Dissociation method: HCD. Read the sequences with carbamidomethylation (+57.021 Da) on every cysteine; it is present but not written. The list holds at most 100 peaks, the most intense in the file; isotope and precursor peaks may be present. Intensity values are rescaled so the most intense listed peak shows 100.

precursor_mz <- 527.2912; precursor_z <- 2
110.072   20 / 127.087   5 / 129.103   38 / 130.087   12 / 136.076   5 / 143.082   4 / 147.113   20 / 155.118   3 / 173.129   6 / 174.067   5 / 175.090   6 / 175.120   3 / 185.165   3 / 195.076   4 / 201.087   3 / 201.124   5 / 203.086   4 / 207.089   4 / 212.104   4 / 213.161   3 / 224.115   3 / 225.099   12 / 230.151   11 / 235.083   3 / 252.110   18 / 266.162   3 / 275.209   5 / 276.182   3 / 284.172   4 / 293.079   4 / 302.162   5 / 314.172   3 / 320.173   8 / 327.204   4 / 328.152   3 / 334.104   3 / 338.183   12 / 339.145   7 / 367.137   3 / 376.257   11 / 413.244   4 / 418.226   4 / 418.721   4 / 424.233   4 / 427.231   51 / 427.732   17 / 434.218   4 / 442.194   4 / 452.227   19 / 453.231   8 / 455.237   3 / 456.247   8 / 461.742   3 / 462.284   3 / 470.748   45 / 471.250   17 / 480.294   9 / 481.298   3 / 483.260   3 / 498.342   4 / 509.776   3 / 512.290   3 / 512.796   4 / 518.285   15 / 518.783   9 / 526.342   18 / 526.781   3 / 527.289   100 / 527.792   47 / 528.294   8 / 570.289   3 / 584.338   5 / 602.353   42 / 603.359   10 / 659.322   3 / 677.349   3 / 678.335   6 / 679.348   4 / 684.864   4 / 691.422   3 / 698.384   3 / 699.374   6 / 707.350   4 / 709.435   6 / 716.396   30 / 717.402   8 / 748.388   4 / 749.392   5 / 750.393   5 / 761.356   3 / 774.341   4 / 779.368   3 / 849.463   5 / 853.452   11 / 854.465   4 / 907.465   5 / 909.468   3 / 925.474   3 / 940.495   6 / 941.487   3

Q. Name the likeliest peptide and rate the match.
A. ISHNPETKK, probability 99%

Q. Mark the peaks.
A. 110.072 = imm(H), 129.103 = y1-H2O, 130.087 = y1-NH3, 147.113 = y1, 173.129 = a2, 201.124 = b2, 207.089 = int SH-H2O, 212.104 = int NP, 224.115 = int HN-CO, 225.099 = int SH, 230.151 = int TK, 252.110 = int HN, 275.209 = y2, 320.173 = b3-H2O, 328.152 = int PET, 338.183 = b3, 339.145 = int SHN, 376.257 = y3, 418.226 = y7-H2O²⁺, 418.721 = y7-NH3²⁺, 424.233 = a4, 427.231 = y7²⁺, 427.732 = y7²⁺ iso1, 434.218 = b4-H2O, 442.194 = int NPET, 452.227 = b4, 453.231 = b4 iso1, 456.247 = int PETK, 461.742 = y8-H2O²⁺, 470.748 = y8²⁺, 471.250 = y8²⁺ iso1, 518.285 = precursor-H2O²⁺, 518.783 = precursor-H2O²⁺ iso1, 527.289 = precursor²⁺, 527.792 = precursor²⁺ iso1, 528.294 = precursor²⁺ iso2, 584.338 = y5-H2O, 602.353 = y5, 603.359 = y5 iso1, 698.384 = y6-H2O, 699.374 = y6-NH3, 716.396 = y6, 717.402 = y6 iso1, 761.356 = b7-H2O, 779.368 = b7, 853.452 = y7, 907.465 = b8, 940.495 = y8

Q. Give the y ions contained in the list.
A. y1, y2, y3, y5, y6, y7 and y8.

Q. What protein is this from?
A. Large ribosomal subunit protein uL2 (RPL8, P62917), residues 137 to 145.

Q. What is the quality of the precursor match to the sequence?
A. Calculated m/z 527.2880 implies an error of +6.1 ppm.